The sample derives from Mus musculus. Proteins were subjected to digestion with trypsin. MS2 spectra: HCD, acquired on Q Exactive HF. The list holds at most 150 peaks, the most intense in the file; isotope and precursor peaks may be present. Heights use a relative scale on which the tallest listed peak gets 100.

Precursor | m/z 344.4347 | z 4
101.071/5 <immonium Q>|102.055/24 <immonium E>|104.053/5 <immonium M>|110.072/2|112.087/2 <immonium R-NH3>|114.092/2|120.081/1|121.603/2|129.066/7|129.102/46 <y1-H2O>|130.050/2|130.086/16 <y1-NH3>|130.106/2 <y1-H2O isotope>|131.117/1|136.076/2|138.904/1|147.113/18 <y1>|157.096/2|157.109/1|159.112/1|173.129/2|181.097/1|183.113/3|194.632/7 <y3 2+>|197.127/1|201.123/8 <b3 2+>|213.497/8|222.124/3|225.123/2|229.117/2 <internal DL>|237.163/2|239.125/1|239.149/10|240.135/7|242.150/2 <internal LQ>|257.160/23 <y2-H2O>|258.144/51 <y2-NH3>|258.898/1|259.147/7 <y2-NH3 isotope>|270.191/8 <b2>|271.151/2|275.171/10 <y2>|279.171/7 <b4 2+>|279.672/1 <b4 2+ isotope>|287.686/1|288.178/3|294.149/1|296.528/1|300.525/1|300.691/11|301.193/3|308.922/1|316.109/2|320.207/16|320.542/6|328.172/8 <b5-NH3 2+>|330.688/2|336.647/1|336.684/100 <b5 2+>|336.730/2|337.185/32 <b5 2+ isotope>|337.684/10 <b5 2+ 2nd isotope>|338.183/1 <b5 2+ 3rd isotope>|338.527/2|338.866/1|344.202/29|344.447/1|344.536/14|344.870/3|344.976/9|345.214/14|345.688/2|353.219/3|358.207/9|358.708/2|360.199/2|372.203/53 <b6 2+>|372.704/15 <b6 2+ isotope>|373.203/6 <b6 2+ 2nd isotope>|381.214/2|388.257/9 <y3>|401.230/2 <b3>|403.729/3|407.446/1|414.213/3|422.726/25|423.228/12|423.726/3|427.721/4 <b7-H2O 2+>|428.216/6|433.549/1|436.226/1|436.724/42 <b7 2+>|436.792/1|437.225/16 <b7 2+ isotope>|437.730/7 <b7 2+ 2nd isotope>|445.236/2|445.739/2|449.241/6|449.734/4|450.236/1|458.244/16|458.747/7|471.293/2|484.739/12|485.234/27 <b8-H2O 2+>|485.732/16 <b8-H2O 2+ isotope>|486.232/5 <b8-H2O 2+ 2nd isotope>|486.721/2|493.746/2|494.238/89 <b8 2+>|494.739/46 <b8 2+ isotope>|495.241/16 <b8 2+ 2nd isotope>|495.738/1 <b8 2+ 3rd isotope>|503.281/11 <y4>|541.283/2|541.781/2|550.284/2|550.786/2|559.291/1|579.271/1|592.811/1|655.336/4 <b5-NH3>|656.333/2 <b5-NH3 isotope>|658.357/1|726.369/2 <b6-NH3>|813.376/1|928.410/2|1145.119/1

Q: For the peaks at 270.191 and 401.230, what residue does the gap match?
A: The gap is 131.039, which matches methionine (M), residue mass 131.040.

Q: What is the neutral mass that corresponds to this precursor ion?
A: (m/z − 1.00728) × 4 = 1373.710 Da.

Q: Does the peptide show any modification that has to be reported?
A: No.

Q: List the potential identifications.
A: RLMRDAEDLQK
Estimated confidence: 0.99

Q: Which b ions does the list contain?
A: b2, b3, b4, b5, b6, b7 and b8.

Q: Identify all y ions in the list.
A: y1, y2, y3 and y4.

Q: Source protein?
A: Apolipoprotein E (Apoe, P08226), residues 157 to 167.